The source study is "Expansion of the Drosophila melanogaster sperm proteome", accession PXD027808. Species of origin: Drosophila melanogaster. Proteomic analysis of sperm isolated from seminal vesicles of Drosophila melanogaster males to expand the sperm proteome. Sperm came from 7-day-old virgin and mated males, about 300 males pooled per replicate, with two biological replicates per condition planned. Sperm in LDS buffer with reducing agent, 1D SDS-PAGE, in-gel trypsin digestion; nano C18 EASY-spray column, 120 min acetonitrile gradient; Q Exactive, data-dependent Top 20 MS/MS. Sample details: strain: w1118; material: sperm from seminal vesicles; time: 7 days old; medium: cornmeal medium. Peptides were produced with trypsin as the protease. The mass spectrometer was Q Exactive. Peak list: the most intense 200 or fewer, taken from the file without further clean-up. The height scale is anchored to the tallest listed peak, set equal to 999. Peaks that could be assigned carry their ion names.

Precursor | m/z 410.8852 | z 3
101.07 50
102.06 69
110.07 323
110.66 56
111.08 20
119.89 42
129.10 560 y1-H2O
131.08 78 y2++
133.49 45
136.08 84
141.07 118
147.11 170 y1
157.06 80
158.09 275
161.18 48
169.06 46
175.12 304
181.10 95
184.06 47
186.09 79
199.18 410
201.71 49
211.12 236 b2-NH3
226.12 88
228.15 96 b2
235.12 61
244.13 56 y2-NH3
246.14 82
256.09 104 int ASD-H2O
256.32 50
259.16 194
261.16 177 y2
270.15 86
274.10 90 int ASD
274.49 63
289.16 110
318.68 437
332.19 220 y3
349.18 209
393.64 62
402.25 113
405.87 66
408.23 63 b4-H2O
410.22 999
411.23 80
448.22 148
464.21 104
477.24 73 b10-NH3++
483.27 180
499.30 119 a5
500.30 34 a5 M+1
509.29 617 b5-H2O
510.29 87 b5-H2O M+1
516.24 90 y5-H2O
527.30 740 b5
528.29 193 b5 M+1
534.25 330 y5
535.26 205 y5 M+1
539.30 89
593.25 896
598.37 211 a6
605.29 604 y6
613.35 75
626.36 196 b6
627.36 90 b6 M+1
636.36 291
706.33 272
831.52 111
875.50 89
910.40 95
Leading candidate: ARPTTVASDANK
Chance of being right: 0.99
Next best: none close
Mods: none | Molecular formula: C50H87N17O19 | Precursor error: -2.1 ppm | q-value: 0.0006 | Observed mass: 1229.634 Da | Residues whose order the peaks leave open: A1-R2, P3-T5, S8-D9